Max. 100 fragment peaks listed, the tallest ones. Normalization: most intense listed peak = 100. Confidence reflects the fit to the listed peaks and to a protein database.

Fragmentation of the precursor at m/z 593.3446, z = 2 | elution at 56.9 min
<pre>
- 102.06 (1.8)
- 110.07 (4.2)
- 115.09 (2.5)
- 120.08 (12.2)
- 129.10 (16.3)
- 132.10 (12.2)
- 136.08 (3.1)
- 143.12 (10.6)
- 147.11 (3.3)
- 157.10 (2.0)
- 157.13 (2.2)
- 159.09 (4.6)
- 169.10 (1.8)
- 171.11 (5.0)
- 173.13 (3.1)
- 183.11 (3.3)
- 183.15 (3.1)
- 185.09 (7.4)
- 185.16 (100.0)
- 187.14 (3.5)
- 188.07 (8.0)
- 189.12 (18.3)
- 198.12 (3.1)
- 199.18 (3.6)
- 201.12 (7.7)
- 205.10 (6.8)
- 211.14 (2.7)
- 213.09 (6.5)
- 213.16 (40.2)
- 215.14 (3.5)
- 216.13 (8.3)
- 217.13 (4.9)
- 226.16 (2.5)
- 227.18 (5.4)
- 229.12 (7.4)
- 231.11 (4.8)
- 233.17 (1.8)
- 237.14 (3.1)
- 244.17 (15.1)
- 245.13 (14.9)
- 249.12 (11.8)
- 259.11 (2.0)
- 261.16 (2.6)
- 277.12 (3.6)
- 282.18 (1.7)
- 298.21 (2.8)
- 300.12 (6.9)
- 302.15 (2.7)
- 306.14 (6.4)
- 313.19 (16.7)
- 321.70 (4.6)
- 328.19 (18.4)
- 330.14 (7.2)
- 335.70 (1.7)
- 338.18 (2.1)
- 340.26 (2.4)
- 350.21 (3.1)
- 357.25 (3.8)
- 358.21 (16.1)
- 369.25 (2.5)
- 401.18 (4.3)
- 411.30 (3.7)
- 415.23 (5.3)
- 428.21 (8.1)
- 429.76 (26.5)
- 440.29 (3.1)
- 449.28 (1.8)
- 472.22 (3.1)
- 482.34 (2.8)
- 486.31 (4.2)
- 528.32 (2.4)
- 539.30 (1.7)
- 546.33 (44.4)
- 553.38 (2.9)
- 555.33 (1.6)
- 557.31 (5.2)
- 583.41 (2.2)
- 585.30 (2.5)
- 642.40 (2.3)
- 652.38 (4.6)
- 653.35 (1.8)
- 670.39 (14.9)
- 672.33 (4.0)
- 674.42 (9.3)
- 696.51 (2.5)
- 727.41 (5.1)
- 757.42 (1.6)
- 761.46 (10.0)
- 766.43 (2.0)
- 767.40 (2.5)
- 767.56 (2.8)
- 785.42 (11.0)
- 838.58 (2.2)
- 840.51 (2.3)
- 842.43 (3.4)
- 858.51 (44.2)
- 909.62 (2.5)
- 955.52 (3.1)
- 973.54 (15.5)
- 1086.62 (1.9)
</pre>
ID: VLDPSKPFLGL 0.99
Mods: none
Intensity explained: 67%
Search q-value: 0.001
Protein: CTP synthase 1 (URA7, P28274)
Location: 542-552
Neutral mass: 1184.675 Da
Stretches of unproven order: F8-L9
Fragment annotation:
Imm-F: 120.08
y1: 132.10
int(PS-CO): 157.10
y2-H2O: 171.11
int(PS): 185.09
a2: 185.16
y2: 189.12
int(SK-H2O): 198.12
int(LD-CO): 201.12
int(DP): 213.09
b2: 213.16
int(SK): 216.13
int(PF-CO): 217.13
int(KP): 226.16
int(LD): 229.12
int(FL-CO): 233.17
int(PF): 245.13
int(FL): 261.16
int(DPS): 300.12
int(PSK): 313.19
b3: 328.19
int(PFL): 358.21
int(PFLG): 415.23
int(DPSK): 428.21
y8 2+: 429.76
y4: 449.28
int(KPFL): 486.31
y5: 546.33
int(PSKPF): 557.31
int(PSKPFL): 670.39
y6: 674.42
y7: 761.46
y8: 858.51
y9-H2O: 955.52
y9: 973.54
y10: 1086.62

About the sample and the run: The sample was prepared from Saccharomyces cerevisiae. The study asks how glucose availability, via the Ras-cAMP-PKA pathway, regulates histone H3K4 trimethylation through phosphorylation of the demethylase Jhd2 by the PKA subunit Tpk2. Affinity purification-mass spectrometry of tagged Jhd2 and Tpk2 from yeast was used to find interacting proteins and to map Jhd2 phosphorylation sites (S321, S340). Conditions of this sample: material: affinity-purified protein complexes from cell lysate; medium: YPD rich medium; time: grown to OD600 1.0; extract: anti-FLAG or IgG bead affinity purification, on-bead trypsin digest. Protease used: trypsin. The peptide ions were fragmented by HCD; the mass spectrometer was Q Exactive HF.